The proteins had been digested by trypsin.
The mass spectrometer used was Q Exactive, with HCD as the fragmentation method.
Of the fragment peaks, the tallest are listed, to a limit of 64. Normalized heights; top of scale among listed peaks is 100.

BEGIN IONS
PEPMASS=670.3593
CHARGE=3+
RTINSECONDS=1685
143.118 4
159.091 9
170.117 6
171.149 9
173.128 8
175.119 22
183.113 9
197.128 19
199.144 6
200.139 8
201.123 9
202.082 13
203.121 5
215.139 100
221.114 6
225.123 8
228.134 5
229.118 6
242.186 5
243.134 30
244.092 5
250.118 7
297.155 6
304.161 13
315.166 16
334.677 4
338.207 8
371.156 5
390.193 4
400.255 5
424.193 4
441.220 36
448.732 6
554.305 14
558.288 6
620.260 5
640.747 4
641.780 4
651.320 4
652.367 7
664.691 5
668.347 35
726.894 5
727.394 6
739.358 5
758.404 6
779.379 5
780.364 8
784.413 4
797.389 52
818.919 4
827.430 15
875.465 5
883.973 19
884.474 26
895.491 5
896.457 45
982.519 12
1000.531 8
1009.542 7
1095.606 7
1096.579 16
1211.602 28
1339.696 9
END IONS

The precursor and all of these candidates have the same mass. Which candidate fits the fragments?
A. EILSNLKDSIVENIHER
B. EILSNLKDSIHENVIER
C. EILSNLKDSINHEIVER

EILSNLKDSIVENIHER (A).

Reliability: 0.99
Marked peaks:
- y1, 175.119
- y2, 304.161
- y3, 441.220
- y3^2+, 221.114
- y4, 554.305
- y5, 668.347
- y5^2+, 334.677
- y6, 797.389
- y7, 896.457
- y7^2+, 448.732
- y8, 1009.542
- y9, 1096.579
- y10, 1211.602
- y11, 1339.696
- y12^2+, 726.894
- y14^2+, 827.430
- y15^2+, 883.973
- b2, 243.134
- b9, 1000.531
- y3-NH3, 424.193
- y5-NH3, 651.320
- y6-H2O, 779.379
- y6-NH3, 780.364
- y6-H2O^2+, 390.193
- y14-NH3^2+, 818.919
- y15-NH3^2+, 875.465
- b2-H2O, 225.123
- b3-H2O, 338.207
- b6-H2O, 652.367
- b8-H2O, 895.491
- b9-H2O, 982.519
- b10-H2O, 1095.606
- a2, 215.139
- parent-NH3^3+, 664.691
- int LS-CO, 173.128
- int LS-H2O, 183.113
- int NL-CO, 200.139
- int LS, 201.123
- int SN, 202.082
- int NL, 228.134
- int VE, 229.118
- int LK, 242.186
- int EN, 244.092
- int LSN-H2O, 297.155
- int LSN, 315.166
- y12^2+ iso1, 727.394
- y15^2+ iso1, 884.474